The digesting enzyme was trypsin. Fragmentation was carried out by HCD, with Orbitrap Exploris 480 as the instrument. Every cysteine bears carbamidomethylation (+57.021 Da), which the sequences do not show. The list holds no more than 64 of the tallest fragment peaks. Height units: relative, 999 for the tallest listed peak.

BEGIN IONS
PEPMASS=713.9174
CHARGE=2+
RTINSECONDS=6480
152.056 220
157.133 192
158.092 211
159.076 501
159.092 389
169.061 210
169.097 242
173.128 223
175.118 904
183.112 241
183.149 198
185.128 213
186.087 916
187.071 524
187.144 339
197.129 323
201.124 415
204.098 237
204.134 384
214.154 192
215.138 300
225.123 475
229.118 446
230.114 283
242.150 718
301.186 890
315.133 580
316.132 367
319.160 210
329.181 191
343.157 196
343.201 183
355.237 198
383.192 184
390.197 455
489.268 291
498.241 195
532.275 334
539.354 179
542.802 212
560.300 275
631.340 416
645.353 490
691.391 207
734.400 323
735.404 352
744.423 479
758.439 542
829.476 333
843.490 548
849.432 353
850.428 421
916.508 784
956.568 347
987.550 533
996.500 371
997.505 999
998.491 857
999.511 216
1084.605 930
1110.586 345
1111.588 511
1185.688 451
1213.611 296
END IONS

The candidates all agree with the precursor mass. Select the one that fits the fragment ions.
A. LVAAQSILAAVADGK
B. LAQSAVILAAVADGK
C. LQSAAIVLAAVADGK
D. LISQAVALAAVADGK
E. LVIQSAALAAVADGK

C = LQSAAIVLAAVADGK.

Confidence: 99%
Peaks accounted for:
ion	m/z
y_2+	204.134
a_2+	214.154
b_2-NH3+	225.123
int SAA	230.114
b_2+	242.150
a_3+	301.186
y_3+	319.160
b_3+	329.181
b_4-NH3+	383.192
y_4+	390.197
y_5+	489.268
y_6+	560.300
y_7+	631.340
y_8+	744.423
y_9+	843.490
y_10+	956.568
y_13+	1185.688